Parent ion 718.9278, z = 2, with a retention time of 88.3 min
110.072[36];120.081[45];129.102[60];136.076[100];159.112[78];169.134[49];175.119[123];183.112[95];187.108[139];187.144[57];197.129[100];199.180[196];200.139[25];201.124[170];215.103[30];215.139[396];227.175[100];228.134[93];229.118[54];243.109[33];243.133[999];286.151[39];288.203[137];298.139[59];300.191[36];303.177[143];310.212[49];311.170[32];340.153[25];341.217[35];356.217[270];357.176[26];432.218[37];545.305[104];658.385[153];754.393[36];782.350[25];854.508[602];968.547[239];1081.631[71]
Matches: {"IELINPVIIEQR": 0.99}
Calculated mass: 1435.8399 Da
Mass error: +0.8 ppm
Matched intensity: 76%
Bonds covered: 9 of 11
Assigned peaks:
| m/z | ion |
|---|---|
| 169.13 | PV-CO internal |
| 175.12 | y1 |
| 197.13 | PV internal |
| 199.18 | LI-CO internal |
| 200.14 | IN-CO internal |
| 215.14 | a2 |
| 227.18 | LI internal |
| 228.13 | IN internal |
| 243.13 | b2 |
| 286.15 | y2-NH3 |
| 303.18 | y2 |
| 310.21 | PVI internal |
| 311.17 | NPV internal |
| 341.22 | LIN internal |
| 356.22 | b3 |
| 432.22 | y3 |
| 545.31 | y4 |
| 658.39 | y5 |
| 854.51 | y7 |
| 968.55 | y8 |
| 1081.63 | y9 |

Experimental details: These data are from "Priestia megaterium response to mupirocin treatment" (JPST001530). Organism(s): Priestia megaterium NBRC 15308 = ATCC 14581. Cleaved with trypsin. Measurements were performed with Q Exactive as the instrument.